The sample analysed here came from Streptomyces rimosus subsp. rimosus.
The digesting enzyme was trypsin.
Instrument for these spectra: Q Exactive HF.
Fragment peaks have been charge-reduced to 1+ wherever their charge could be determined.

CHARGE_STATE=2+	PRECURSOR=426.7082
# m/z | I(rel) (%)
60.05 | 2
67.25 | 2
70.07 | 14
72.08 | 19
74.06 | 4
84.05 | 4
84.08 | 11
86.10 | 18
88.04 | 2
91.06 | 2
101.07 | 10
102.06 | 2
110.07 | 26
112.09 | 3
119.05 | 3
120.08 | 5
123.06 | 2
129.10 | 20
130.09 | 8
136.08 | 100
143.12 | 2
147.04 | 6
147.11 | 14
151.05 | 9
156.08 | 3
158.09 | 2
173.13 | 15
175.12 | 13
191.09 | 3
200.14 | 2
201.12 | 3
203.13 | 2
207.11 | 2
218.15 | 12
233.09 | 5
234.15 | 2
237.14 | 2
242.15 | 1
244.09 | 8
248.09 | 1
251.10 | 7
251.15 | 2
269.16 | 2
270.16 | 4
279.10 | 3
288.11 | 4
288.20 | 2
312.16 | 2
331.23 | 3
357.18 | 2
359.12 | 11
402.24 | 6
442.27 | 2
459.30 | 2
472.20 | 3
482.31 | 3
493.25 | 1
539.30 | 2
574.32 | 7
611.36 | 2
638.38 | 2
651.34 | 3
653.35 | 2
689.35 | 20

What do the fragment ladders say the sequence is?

With a charge of 2+, the precursor at m/z 426.7082 amounts to 851.402 Da as a neutral molecule.

Series: y; read from: C-terminus; start: water plus a proton (19.018):
y1 147.11: +128.09 = K
y2 218.15: +71.04 = A
y3 331.23: +113.08 = L/I
y4 459.30: +128.07 = Q
y5 574.32: +115.02 = D
y6 689.35: +115.03 = D
Between the last y ion and the whole peptide (MH+): 163.06 = Y

The match is YDDQIAK (calculated mass 851.402 Da). These steps cannot tell L from I.

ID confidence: firm
Fragment matches: 136.08 [imm(Y)]; 689.35 [y6]; 129.10 [y1-H2O]; 86.10 [imm(L/I)]; 147.11 [y1]; 218.15 [y2]; 84.08 [imm(K-NH3)]; 359.12 [internal DDQ]; 101.07 [imm(Q)]; 244.09 [internal DQ]; 130.09 [y1-NH3]; 574.32 [y5]; 251.10 [a2]; 84.05 [imm(Q-NH3)]; 201.12 [y2-NH3]; 331.23 [y3]; 279.10 [b2]; 472.20 [internal DDQI]; 357.18 [internal DQI]; 200.14 [y2-H2O]; 442.27 [y4-NH3]; 459.30 [y4]; 88.04 [imm(D)]; 242.15 [internal QI]